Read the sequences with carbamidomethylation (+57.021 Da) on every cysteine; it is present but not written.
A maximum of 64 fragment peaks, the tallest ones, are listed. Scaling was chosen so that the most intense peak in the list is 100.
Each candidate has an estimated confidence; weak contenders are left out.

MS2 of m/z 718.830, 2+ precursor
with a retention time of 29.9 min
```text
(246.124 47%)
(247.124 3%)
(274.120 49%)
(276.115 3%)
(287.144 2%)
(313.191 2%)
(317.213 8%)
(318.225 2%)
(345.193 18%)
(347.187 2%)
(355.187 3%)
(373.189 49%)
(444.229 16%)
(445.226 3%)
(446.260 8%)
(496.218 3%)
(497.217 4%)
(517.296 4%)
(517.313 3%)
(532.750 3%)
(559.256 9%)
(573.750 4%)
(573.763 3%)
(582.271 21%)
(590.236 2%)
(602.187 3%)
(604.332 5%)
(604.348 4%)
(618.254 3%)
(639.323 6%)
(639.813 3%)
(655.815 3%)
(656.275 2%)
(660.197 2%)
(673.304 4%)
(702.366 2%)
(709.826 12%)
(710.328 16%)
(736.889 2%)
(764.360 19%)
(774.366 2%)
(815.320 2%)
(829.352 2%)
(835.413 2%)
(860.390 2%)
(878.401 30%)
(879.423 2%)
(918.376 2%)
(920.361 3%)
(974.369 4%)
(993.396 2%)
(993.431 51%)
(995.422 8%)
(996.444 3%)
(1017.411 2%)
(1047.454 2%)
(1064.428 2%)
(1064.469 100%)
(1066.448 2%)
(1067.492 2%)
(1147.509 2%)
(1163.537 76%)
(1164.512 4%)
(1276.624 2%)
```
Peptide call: CLVADNCSAEGLK [99%]
Modifications: only the fixed ones
Elemental formula: C57H97N17O22S2
Share of listed intensity explained: 85%
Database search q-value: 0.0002
From protein: Glyoxylate reductase (NEF87_002044, A0ABY6HQJ2)
Residues: 7-19
Order not shown by the fragments: G11-K13
Peak labels: a2 246.124, b2 274.120, y3 317.213, a3 345.193, b3 373.189, b4 444.229, y4 446.260, y9(2+) 497.217, y5 517.296, b5 559.256, y11-17(2+) 573.763, y11(2+) 582.271, y6 604.332, b6-17 656.275, b6 673.304, prec-18(2+) 709.826, prec-17(2+) 710.328, y7 764.360, b7-18 815.320, y8-18 860.390, y8 878.401, b8 920.361, b9-17 974.369, y9 993.431, y10-17 1047.454, y10 1064.469, y11 1163.537, y12 1276.624

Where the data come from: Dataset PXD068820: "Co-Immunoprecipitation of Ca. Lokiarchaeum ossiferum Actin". Sample origin: Candidatus Lokiarchaeum ossiferum. The sample: material: formaldehyde-crosslinked cell lysate; treatment: anti-Lokiactin antibody pull-down; extract: immunoprecipitation, on-bead digest. Proteins were digested with trypsin. What were the spectra measured on? timsTOF HT.